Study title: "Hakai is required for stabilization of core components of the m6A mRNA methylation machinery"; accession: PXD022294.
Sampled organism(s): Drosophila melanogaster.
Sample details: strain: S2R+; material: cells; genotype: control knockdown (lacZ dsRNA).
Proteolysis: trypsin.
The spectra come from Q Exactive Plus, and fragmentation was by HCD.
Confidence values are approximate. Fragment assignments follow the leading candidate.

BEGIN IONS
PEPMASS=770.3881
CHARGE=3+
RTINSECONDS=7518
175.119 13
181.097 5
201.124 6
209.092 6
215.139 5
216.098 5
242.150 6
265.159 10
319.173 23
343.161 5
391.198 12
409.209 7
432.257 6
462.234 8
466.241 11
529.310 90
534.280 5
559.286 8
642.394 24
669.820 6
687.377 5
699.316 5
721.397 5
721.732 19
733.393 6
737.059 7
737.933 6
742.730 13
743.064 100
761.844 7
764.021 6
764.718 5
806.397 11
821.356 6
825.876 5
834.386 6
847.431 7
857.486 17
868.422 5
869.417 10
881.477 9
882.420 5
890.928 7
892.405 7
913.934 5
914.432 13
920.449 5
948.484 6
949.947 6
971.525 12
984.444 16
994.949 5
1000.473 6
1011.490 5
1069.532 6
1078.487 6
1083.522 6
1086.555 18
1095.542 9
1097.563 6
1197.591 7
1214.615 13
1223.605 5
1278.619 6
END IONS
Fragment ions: y1 +R = 175.119; y3 +GS = 319.173; y4 +I = 432.257; y5 +P = 529.310; y5++ = 265.159; y6 +L = 642.394; y8 +SQ = 857.486; y9 +N = 971.525; y10 +D = 1086.555; y11 +Q = 1214.615; b6 = 733.393; b7 +N = 847.431; b8 +T = 948.484; b9 +F = 1095.542; b10 +Q = 1223.605; b11++ +D = 669.820; b14++ +NSQ = 834.386; b15++ +L = 890.928; y10-NH3 = 1069.532; y11-NH3 = 1197.591; b13-NH3++ = 761.844; b14-NH3++ = 825.876; b15-NH3++ = 882.420; precursor-NH3+++ = 764.718; internal NT = 216.098; internal QL = 242.150; internal DKF = 391.198; internal VNTF = 462.234
Peptide matches: {"KDKFDVNTFQDNSQLPIGSR": 0.99}
Modified residues: none
Precursor error: -1.0 ppm
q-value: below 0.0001